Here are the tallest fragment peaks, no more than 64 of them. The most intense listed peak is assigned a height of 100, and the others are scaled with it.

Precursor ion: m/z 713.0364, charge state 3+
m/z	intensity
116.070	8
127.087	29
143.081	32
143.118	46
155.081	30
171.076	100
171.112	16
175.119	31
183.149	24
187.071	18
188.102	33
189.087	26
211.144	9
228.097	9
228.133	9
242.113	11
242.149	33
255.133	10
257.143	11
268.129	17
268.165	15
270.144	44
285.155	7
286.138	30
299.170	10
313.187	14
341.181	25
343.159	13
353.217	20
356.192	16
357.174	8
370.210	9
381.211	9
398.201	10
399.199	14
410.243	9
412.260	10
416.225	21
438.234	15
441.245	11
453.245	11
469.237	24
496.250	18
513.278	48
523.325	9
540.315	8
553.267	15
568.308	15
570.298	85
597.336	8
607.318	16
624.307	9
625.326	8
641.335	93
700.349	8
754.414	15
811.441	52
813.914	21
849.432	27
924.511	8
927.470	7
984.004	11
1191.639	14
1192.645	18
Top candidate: GIPGVSGSVGEPGPIGISGPPGAR with a sodium ion in place of a proton (+21.982 Da); the site is not settled
How sure: possible
Competing matches: -
Fragment annotation:
143.118 a2+
171.112 b2+
175.119 y1+
242.113 internal SGP
268.165 b3+
341.181 internal PGVS
398.201 internal PGVSG
540.315 a7+
568.308 b7+
624.307 y7-NH3+
641.335 y7+
754.414 b9+
813.914 y18++
984.004 y22++

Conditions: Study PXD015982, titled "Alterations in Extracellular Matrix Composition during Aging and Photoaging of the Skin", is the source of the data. Sample details: organism: Homo sapiens; material: skin, hip; extract: insoluble ECM fraction (CNBr digest). Proteins were digested with trypsin. The data come from LTQ Orbitrap Velos.